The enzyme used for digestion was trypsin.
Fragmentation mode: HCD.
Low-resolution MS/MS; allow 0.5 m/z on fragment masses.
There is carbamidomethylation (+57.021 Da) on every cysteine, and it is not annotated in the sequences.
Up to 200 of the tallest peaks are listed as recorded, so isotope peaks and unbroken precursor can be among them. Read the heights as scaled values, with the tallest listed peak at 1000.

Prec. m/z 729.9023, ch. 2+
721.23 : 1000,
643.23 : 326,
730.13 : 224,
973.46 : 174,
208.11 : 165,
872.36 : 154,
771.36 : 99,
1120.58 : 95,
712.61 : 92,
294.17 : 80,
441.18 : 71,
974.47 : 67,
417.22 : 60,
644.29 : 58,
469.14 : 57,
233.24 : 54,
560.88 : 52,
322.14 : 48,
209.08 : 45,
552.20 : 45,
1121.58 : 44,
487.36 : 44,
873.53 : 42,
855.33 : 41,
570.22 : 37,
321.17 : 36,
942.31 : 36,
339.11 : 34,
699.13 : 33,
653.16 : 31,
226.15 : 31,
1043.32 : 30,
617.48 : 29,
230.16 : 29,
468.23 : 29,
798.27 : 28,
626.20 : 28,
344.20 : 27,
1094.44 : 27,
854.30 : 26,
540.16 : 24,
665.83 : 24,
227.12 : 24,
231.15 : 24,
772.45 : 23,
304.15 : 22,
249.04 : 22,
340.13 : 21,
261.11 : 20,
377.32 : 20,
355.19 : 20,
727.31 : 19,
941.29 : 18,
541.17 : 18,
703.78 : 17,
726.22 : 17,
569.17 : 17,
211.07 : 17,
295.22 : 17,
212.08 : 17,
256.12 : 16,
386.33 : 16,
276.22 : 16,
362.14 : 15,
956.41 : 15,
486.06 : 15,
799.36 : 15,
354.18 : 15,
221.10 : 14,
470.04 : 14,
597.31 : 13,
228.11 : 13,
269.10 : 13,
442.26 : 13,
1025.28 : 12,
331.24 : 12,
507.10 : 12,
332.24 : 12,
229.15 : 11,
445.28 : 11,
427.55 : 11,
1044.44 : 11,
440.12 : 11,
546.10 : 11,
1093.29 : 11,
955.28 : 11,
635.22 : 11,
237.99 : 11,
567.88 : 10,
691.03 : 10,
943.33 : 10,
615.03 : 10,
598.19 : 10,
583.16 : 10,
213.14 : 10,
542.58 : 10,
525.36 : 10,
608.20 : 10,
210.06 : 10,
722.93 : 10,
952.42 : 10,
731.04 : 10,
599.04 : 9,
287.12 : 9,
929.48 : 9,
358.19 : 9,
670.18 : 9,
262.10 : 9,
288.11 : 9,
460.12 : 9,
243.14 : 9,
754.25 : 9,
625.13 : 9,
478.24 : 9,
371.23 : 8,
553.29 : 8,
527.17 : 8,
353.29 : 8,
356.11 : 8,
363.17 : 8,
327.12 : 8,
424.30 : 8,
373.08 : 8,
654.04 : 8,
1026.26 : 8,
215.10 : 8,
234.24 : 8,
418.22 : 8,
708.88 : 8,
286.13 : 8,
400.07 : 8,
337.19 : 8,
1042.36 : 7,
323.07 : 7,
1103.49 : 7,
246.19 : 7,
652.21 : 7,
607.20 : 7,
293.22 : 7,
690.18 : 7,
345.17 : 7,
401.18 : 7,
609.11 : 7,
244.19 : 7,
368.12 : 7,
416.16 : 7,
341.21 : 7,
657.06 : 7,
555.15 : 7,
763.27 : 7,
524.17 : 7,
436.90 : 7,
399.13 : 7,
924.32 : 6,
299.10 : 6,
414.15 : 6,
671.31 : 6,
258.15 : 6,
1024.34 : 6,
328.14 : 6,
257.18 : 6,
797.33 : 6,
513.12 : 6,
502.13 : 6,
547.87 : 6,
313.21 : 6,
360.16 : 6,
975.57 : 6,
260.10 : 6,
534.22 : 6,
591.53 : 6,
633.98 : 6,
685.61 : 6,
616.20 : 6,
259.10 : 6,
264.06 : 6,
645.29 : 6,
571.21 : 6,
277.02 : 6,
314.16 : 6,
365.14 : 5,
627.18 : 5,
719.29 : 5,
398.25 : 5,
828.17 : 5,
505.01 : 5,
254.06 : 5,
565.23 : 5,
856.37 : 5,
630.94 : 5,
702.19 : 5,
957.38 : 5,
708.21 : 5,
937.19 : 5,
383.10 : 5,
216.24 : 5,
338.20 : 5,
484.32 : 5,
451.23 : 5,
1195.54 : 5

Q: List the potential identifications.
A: QPLFTTKPELER
Confidence: 0.99

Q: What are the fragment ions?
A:
| m/z | ion |
|---|---|
| 304.15 | y2 |
| 417.22 | y3 |
| 643.23 | y5 |
| 771.36 | y6 |
| 872.36 | y7 |
| 973.46 | y8 |
| 487.36 | y8²⁺ |
| 1120.58 | y9 |
| 560.88 | y9²⁺ |
| 617.48 | y10²⁺ |
| 665.83 | y11²⁺ |
| 226.15 | b2 |
| 339.11 | b3 |
| 626.20 | y5-NH3 |
| 855.33 | y7-NH3 |
| 208.11 | b2-H2O |
| 321.17 | b3-H2O |
| 322.14 | b3-NH3 |
| 468.23 | b4-H2O |
| 469.14 | b4-NH3 |
| 570.22 | b5-NH3 |
| 721.23 | prec-H2O²⁺ |
| 418.22 | y3 13C |
| 470.04 | b4-NH3 13C |
| 571.21 | b5-NH3 13C |
| 627.18 | y5-NH3 13C |
| 644.29 | y5 13C |
| 772.45 | y6 13C |
| 856.37 | y7-NH3 13C |
| 873.53 | y7 13C |
| 974.47 | y8 13C |
| 1121.58 | y9 13C |

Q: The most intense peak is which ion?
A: At m/z 721.23 the ion is prec-H2O²⁺, which denotes the whole peptide after loss of water.